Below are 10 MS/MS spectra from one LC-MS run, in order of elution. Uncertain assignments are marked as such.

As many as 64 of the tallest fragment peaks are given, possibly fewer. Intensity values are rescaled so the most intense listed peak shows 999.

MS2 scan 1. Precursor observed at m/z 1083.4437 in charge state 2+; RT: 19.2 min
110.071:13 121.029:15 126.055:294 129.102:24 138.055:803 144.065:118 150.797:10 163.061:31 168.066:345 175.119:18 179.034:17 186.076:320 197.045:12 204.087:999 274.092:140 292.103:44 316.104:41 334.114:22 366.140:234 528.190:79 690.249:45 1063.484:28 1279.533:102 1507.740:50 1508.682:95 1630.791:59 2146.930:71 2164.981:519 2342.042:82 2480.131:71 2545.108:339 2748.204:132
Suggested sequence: unknown

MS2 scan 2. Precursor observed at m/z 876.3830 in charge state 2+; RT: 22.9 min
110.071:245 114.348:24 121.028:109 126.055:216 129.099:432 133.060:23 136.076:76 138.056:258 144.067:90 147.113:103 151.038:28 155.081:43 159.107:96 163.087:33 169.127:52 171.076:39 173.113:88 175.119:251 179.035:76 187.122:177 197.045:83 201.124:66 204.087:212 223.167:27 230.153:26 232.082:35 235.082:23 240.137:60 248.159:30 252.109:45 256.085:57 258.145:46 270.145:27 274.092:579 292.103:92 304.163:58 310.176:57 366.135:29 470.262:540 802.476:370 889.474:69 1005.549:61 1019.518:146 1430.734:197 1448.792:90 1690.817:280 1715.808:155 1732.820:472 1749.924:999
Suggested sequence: not identified

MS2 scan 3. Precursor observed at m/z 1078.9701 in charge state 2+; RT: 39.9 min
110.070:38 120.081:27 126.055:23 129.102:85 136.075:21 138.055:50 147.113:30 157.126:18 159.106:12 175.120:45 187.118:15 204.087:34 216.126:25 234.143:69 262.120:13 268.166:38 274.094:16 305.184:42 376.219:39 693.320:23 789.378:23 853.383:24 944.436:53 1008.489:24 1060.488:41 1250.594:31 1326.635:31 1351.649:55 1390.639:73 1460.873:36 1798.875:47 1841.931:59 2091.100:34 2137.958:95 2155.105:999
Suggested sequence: NFFTRYDYEEVDSDAASK
Match confidence: fairly high
Modifications: none
Error: -3.6 ppm
Matched intensity: 17%
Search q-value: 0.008
Fragment ions: 120.081 = imm F | 129.102 = y1-18 | 136.075 = imm Y | 147.113 = y1 | 234.143 = y2 | 262.120 = b2 | 305.184 = y3 | 376.219 = y4 | 944.436 = b7

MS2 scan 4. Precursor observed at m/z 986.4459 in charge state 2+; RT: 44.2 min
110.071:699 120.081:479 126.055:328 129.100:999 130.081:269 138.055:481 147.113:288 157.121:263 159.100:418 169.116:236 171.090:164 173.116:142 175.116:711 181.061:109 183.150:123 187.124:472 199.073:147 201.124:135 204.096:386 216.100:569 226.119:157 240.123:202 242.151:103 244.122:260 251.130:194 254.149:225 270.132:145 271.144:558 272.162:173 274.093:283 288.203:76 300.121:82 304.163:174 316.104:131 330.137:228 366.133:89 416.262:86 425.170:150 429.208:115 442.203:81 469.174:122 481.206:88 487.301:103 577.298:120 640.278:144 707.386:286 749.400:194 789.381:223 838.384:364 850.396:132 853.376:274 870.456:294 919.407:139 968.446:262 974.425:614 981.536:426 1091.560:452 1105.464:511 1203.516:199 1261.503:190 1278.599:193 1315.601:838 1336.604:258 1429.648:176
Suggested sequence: SQNVNNPIMGGSFNDYSK
Match confidence: fairly high
Modifications: none
Error: -1.0 ppm
Matched intensity: 25%
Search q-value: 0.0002
Fragment ions: 120.081 = imm F | 147.113 = y1 | 199.073 = b2-17 | 216.100 = b2 | 330.137 = b3 | 366.133 = DYS internal | 429.208 = b4 | 442.203 = NVNN internal | 640.278 = b6-17 | 850.396 = b8-17 | 974.425 = y9 | 1105.464 = y10 | 1315.601 = y12 | 1429.648 = y13

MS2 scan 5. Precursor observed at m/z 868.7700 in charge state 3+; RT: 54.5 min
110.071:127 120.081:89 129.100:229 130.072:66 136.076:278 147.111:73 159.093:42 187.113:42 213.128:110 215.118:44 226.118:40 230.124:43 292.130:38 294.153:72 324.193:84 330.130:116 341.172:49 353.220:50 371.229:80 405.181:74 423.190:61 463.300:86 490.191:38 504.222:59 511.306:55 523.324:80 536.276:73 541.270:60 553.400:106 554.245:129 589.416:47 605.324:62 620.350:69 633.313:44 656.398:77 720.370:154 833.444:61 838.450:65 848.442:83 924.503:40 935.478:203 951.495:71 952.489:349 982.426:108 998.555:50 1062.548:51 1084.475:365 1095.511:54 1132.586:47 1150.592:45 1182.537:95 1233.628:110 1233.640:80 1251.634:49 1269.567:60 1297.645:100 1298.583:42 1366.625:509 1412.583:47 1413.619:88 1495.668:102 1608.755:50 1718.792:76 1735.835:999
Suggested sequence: VIIHPDYNPTTYQNDIALIEM(ox)K
Match confidence: fairly high
Modifications: oxidation on M21
Error: -2.3 ppm
Matched intensity: 25%
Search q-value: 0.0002
Fragment ions: 110.071 = imm H | 136.076 = imm Y | 147.111 = y1 | 294.153 = y2 | 405.181 = y3-18 | 423.190 = y3 | 463.300 = b4 | 490.191 = PDYN internal | 536.276 = y4 | 656.398 = y6-64 | 838.450 = b7 | 952.489 = b8 | 998.555 = y9-64 | 1062.548 = y9 | 1132.586 = b10-18 | 1150.592 = b10 | 1233.628 = b11-18 | 1251.634 = b11

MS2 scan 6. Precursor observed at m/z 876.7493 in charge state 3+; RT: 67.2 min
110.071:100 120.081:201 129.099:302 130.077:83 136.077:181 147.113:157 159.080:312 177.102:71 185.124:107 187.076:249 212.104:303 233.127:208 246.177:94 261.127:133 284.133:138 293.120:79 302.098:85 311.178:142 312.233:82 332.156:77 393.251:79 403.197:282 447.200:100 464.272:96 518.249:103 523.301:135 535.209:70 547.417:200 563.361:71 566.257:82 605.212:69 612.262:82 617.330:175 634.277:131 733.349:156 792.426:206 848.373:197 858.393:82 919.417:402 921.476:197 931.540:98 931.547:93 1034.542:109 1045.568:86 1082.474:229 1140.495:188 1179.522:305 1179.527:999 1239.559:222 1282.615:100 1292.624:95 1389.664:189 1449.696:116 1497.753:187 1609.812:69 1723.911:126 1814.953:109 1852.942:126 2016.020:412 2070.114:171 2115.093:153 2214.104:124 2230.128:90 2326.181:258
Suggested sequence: DSM(ox)SSVKPYEVPIPYADVVNPC(mmts)R
Match confidence: fairly high
Modifications: oxidation on M3 and methylthio (MMTS) blocking on C22
Error: +7.3 ppm
Matched intensity: 30%
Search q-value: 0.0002
Fragment ions: 136.077 = imm Y | 535.209 = y4 | 605.212 = b6-18 | 634.277 = y5 | 733.349 = y6 | 848.373 = b8 | 919.417 = y8 | 1082.474 = y9 | 1140.495 = b10 | 1179.527 = y10 | 1239.559 = b11 | 1292.624 = y11 | 1389.664 = y12 | 1449.696 = b13

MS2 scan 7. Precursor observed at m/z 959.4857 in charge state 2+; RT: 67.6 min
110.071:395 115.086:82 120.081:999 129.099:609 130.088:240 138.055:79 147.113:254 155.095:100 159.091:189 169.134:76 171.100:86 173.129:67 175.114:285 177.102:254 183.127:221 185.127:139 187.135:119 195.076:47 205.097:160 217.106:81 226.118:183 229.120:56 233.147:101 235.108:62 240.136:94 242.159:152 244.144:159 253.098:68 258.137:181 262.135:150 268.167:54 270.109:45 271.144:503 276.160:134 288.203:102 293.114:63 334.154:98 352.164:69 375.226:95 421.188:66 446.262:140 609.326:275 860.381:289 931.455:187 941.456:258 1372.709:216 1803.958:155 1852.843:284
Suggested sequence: FGFNSDQSVLTIYAVEK
Match confidence: fairly high
Modifications: none
Error: +2.5 ppm
Matched intensity: 31%
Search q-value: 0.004
Fragment ions: 120.081 = imm F | 130.088 = y1-17 | 147.113 = y1 | 177.102 = a2 | 205.097 = b2 | 276.160 = y2 | 334.154 = b3-18 | 352.164 = b3 | 375.226 = y3 | 446.262 = y4 | 609.326 = y5

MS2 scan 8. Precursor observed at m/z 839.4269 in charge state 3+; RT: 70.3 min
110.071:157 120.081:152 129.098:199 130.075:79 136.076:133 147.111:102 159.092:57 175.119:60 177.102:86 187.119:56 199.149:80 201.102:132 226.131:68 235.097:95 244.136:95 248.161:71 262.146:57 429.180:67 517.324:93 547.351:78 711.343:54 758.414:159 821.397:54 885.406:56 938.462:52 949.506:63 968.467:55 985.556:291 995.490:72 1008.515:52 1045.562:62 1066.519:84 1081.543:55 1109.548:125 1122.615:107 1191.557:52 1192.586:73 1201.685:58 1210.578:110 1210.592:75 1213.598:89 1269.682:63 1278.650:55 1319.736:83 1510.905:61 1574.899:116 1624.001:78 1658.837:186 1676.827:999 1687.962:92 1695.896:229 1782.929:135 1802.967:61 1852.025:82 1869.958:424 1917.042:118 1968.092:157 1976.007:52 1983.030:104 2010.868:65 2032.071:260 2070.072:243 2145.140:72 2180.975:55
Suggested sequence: EAVM(ox)SISSPESLFHPIDGILETK
Match confidence: fairly high
Modifications: oxidation on M4
Error: +2.9 ppm
Matched intensity: 29%
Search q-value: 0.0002
Fragment ions: 110.071 = imm H | 120.081 = imm F | 147.111 = y1 | 248.161 = y2 | 429.180 = b4-18 | 711.343 = PESLFH internal | 985.556 = y9 | 1122.615 = y10 | 1269.682 = y11 | 1695.896 = y15 | 1782.929 = y16 | 1869.958 = y17 | 1983.030 = y18 | 2070.072 = y19

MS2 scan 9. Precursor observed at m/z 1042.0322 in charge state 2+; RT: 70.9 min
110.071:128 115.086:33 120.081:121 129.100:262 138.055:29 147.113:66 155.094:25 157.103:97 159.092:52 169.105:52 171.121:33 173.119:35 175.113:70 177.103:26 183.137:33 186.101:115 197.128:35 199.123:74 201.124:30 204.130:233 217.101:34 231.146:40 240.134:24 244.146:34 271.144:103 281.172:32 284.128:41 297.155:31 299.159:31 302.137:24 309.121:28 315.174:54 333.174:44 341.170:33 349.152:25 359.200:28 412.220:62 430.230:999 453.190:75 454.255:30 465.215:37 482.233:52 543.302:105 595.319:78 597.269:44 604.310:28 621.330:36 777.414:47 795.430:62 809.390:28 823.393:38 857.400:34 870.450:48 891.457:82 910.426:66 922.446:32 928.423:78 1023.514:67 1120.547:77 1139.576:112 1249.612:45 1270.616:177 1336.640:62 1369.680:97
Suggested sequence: GVGQGTLTVMTFYNAIPEGK
Match confidence: fairly high
Modifications: none
Error: +2.0 ppm
Matched intensity: 47%
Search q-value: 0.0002
Fragment ions: 120.081 = imm F | 129.100 = a2 | 147.113 = y1 | 201.124 = TV internal | 333.174 = y3 | 349.152 = YNA internal | 412.220 = y4-18 | 430.230 = y4 | 482.233 = b6-18 | 595.319 = b7-18 | 795.430 = b9-18 | 891.457 = y8 | 1139.576 = y10 | 1270.616 = y11 | 1369.680 = y12

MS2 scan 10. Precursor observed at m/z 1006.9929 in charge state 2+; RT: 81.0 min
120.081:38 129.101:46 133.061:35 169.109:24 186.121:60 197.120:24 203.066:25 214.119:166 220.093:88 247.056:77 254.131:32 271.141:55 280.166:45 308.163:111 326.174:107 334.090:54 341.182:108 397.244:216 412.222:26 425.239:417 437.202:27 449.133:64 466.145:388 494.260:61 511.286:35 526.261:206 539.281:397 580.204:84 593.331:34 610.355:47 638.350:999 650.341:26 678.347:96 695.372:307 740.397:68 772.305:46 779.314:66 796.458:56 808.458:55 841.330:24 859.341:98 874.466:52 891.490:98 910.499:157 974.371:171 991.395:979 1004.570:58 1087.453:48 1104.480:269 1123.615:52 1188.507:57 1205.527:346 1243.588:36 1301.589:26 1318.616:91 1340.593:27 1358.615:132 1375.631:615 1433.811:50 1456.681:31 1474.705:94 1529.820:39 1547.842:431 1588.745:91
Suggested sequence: (pyro)-QTLVNVGLTLPDKANPC(mmts)SN
Match confidence: high
Modifications: cyclisation to pyroglutamate on the N-terminus and methylthio (MMTS) blocking on C17
Error: +0.3 ppm
Matched intensity: 86%
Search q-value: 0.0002
Fragment ions: 133.061 = y1 | 203.066 = y2-17 | 214.119 = VN internal | 220.093 = y2 | 247.056 = PC(mmts) internal | 271.141 = NVG internal | 308.163 = b3-18 | 326.174 = b3 | 334.090 = PC(mmts)S internal | 341.182 = PDK internal | 397.244 = a4 | 425.239 = b4 | 466.145 = y4 | 511.286 = a5 | 526.261 = PDKAN internal | 539.281 = b5 | 610.355 = a6 | 638.350 = b6 | 678.347 = b7-17 | 695.372 = b7 | 779.314 = y7 | 808.458 = b8 | 891.490 = b9-18 | 974.371 = y9-17 | 991.395 = y9 | 1004.570 = b10-18 | 1087.453 = y10-17 | 1104.480 = y10 | 1188.507 = y11-17 | 1205.527 = y11 | 1301.589 = y12-17 | 1318.616 = y12 | 1358.615 = y13-17 | 1375.631 = y13 | 1433.811 = b14 | 1456.681 = y14-18 | 1474.705 = y14 | 1529.820 = b15-18 | 1547.842 = b15 | 1588.745 = y15

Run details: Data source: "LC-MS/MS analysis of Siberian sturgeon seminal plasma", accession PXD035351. The sample was prepared from Acipenser baerii. Conditions of this sample: material: seminal plasma; treatment: LH-RH injection. Protein cleavage by trypsin. The spectra were recorded on Orbitrap Exploris 480.